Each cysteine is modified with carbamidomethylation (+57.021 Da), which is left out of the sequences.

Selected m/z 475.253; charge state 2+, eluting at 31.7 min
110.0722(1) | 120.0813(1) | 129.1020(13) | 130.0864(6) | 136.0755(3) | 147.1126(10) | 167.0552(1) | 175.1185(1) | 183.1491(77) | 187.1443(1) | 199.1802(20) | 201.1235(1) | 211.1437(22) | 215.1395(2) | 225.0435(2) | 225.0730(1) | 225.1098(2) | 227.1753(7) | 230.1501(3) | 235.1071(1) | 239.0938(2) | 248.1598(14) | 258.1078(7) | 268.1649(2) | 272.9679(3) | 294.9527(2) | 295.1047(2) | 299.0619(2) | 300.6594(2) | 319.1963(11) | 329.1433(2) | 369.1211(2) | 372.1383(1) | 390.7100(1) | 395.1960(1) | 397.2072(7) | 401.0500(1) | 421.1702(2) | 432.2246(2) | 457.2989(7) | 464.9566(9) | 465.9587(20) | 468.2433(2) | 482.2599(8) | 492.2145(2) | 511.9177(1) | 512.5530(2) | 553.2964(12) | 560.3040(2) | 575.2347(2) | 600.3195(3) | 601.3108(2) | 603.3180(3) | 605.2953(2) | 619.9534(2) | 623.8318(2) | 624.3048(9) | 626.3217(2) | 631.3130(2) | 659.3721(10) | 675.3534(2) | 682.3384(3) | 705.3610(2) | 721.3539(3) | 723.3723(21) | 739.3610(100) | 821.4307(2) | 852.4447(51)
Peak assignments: 129.1020 y_1-H2O | 130.0864 y_1-NH3 | 136.0755 Imm-Y | 147.1126 y_1 | 183.1491 a_2 | 211.1437 b_2 | 230.1501 y_2-H2O | 235.1071 AY internal | 248.1598 y_2 | 258.1078 GEA internal | 268.1649 b_3 | 319.1963 y_3 | 397.2072 b_4 | 421.1702 GEAY internal | 468.2433 b_5 | 482.2599 y_4 | 553.2964 y_5 | 631.3130 b_6 | 682.3384 y_6 | 721.3539 y_7-H2O | 739.3610 y_7 | 852.4447 y_8
Match: PLGEAYATK
Confidence: 0.99
Chemical formula: C43H68N10O14 | Calculated mass: 948.4916 Da | Matched intensity: 68% | Bonds covered: 8 of 8 | Species: Homo sapiens | Precursor neutral mass: 948.491 Da

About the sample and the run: The sample was taken from Homo sapiens. The data were collected using HCD fragmentation.